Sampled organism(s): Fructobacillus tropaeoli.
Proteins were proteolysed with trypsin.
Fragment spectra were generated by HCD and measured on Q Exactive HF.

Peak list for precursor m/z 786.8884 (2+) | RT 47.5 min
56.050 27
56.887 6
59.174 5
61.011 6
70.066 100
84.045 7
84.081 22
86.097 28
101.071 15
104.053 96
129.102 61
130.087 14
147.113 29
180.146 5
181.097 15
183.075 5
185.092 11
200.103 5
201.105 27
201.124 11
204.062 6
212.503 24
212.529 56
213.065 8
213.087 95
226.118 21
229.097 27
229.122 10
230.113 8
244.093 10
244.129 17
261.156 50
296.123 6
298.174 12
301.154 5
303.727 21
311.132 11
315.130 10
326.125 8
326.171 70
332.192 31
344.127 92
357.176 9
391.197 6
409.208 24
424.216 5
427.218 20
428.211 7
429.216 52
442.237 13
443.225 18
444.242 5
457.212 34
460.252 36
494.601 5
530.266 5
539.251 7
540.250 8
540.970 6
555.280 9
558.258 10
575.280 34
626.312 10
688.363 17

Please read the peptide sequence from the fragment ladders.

The precursor ion (m/z 786.8884, charge 2+) has a neutral mass of 1571.762 Da.

y ions in order from the C-terminus, measured from water plus a proton (19.018):
y1 147.113: +128.095 = K
y2 261.156: +114.043 = N
y3 332.192: +71.036 = A
y4 460.252: +128.060 = Q
y5 575.280: +115.028 = D
y6 688.363: +113.083 = L/I
MH+ exceeds the last y ion by 884.41, corresponding to an unresolved gap

The b-ion series, read from the N-terminus, with a start of 1.007 (one proton):
b2 229.097: +228.090 = a gap that could be M + P, or N + N
b3 344.127: +115.030 = D
b4 457.212: +113.085 = L/I
b5 558.258: +101.046 = T

Joining the ladders at b 558.258 and y 688.363: 327.16 = an unresolved gap

So far the sequence reads [228.090 Da]DLT[327.16 Da]LDQANK, with masses in place of the unread parts. Read L as L or I.

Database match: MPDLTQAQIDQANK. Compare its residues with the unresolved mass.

MP accounts for the 228.090 gap (calc. 228.093).
QAQ accounts for the 327.16 gap (calc. 327.154).
Its calculated mass is 1571.761 Da, and the precursor gives 1571.762.

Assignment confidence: near certain
Fragment annotation: 147.113 = y1; 261.156 = y2; 332.192 = y3; 460.252 = y4; 575.280 = y5; 688.363 = y6; 229.097 = b2; 344.127 = b3; 457.212 = b4; 558.258 = b5; 129.102 = y1-H2O; 130.087 = y1-NH3; 244.129 = y2-NH3; 442.237 = y4-H2O; 443.225 = y4-NH3; 540.250 = b5-H2O; 201.105 = a2; 429.216 = a4; 530.266 = a5; 185.092 = PD-CO internal; 200.103 = QA internal; 213.087 = PD internal; 230.113 = TQ internal; 244.093 = DQ internal; 315.130 = DQA internal; 326.171 = PDL internal; 357.176 = QID internal; 427.218 = PDLT internal; 428.211 = AQID internal; 555.280 = PDLTQ internal; 626.312 = PDLTQA internal; 70.066 = immonium P; 84.045 = immonium Q-NH3; 84.081 = immonium K-NH3; 86.097 = immonium L/I; 101.071 = immonium Q; 104.053 = immonium M